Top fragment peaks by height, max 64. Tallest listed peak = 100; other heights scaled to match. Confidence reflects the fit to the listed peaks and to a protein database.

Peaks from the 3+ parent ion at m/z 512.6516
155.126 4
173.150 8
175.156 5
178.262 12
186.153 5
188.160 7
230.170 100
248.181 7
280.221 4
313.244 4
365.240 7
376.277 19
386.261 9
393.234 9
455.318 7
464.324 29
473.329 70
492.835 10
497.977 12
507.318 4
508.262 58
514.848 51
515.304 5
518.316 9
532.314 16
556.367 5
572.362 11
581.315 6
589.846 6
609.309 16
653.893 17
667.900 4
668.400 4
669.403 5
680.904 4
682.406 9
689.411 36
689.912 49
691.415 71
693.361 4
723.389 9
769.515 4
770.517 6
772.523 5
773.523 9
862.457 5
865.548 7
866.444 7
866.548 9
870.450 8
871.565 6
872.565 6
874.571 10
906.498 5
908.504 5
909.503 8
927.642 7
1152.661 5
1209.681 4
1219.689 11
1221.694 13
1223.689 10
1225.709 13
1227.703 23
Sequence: [TMT6plex]-YDTPK[TMT6plex]PK[TMT6plex]
How sure: high
Close rivals: n/a
Elemental formula: C63[13C]12H121N12[15N]3O18
Calculated monoisotopic mass: 1534.9328 Da
Mass error: +0.1 ppm
Bond coverage: 5 of 6
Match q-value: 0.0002
Taxon: Cricetulus griseus
Order not shown by the fragments: P4-K5
Labelled peaks: {"376.277": "y1", "473.329": "y2", "927.642": "y4", "464.324": "y4²⁺", "514.848": "y5²⁺", "572.362": "y6²⁺", "393.234": "b1", "508.262": "b2", "609.309": "b3", "532.314": "b5²⁺", "455.318": "y2-H2O", "365.240": "a1", "581.315": "a3", "556.367": "internal TPK[TMT6plex]", "230.170": "whole tag"}

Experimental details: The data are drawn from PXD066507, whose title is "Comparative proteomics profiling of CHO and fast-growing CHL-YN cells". The biological source of the sample is Cricetulus griseus. Recorded for this sample: tmt channels: CHO-K1-IgG cells, CHL-YN-IgG cells, lung tissue (triplicates); fraction: 12. Cleavage enzyme: trypsin. The fragmentation method was HCD, and the measurements were made on Orbitrap Fusion Lumos.